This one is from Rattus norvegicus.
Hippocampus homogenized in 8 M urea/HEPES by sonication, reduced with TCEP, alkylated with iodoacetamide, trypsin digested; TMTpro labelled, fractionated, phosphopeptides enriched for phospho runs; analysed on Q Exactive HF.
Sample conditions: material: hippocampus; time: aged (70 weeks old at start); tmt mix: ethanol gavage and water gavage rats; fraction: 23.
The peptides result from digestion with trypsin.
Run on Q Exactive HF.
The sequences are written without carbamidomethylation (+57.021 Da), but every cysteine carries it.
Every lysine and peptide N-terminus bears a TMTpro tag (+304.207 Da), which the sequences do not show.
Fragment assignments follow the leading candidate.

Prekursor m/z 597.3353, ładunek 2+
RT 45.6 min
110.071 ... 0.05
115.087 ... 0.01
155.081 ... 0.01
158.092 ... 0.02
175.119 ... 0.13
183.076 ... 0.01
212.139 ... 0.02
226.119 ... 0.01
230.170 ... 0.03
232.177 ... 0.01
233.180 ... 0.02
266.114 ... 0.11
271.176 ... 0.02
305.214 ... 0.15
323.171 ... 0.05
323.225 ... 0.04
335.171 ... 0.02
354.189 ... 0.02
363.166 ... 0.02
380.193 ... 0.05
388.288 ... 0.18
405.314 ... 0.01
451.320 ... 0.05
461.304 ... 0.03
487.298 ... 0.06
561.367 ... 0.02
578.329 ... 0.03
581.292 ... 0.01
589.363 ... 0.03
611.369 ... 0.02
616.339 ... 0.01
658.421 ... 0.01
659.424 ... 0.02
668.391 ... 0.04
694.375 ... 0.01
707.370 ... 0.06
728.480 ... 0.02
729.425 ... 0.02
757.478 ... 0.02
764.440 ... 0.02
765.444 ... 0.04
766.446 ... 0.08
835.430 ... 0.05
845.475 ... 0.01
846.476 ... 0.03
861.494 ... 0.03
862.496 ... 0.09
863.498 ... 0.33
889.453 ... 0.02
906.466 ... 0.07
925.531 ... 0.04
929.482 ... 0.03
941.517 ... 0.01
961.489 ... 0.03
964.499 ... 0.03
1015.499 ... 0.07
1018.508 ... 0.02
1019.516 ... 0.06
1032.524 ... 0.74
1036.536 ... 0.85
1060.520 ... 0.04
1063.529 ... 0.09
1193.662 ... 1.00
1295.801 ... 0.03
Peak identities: y1-17 (158.092), y1 (175.119), y2-17 (271.176), intact tag (305.214), y4 (487.298), b2 (578.329), y5 (616.339), b3 (707.370), y6 (729.425), b4 (835.430), b5 (906.466), p (1193.662)
Peptide: CLEQALR
Confidence: highly likely
Chemical formula: C44[13C]7H89N13[15N]2O15S
Share of listed intensity explained: 31%
Bonds covered: 6 of 6
Neutral mass: 1192.656 Da